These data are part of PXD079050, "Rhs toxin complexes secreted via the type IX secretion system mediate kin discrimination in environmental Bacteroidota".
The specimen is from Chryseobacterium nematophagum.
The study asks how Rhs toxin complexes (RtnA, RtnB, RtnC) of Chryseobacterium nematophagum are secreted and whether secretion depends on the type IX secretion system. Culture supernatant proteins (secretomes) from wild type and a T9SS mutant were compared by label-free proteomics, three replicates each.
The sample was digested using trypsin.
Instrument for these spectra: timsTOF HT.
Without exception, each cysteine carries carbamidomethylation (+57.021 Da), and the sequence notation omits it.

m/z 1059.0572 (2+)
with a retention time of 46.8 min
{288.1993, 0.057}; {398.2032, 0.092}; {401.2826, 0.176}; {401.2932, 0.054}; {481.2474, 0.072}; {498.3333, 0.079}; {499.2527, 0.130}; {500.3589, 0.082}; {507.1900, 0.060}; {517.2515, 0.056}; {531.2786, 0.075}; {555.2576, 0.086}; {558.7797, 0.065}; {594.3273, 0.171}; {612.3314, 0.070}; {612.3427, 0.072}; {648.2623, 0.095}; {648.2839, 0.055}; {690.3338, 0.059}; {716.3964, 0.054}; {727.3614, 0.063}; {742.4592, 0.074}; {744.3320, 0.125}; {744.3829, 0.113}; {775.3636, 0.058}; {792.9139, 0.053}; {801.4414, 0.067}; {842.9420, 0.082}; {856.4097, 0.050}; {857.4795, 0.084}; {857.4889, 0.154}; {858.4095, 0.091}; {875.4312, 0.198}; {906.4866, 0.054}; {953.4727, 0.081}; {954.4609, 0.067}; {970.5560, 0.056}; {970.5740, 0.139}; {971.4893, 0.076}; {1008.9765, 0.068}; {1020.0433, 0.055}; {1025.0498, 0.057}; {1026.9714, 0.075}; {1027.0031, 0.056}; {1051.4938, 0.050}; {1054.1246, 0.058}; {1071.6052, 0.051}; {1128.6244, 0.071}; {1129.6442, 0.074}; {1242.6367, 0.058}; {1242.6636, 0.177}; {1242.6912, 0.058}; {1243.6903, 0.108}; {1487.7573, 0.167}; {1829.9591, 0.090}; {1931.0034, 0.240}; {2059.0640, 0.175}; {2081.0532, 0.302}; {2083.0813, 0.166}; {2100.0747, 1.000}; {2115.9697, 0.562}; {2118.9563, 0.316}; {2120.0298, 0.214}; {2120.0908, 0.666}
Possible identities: {"VSTGATLNMNGTLDNQVIIR": 0.99}
Intensity explained: 28%; Bonds covered: 14 of 19; Taxon: Chryseobacterium nematophagum; Measured neutral mass: 2116.100 Da; Residues the ladder does not order: V1-S2, G4-T6, N15-Q16, I19-R20
Fragment ions: 288.1993 = y2, 401.2826 = y3, 500.3589 = y4, 742.4592 = y6, 857.4795 = y7, 970.5740 = y8, 1071.6052 = y9, 1128.6244 = y10, 1242.6912 = y11, 1487.7573 = y13, 1829.9591 = y17, 1931.0034 = y18, 517.2515 = b6, 744.3829 = b8, 875.4312 = b9, 842.9420 = y15-NH3^2+, 906.4866 = y17-H2O^2+, 398.2032 = b5-H2O, 499.2527 = b6-H2O, 612.3314 = b7-H2O, 727.3614 = b8-NH3, 858.4095 = b9-NH3, 1242.6367 = b13-H2O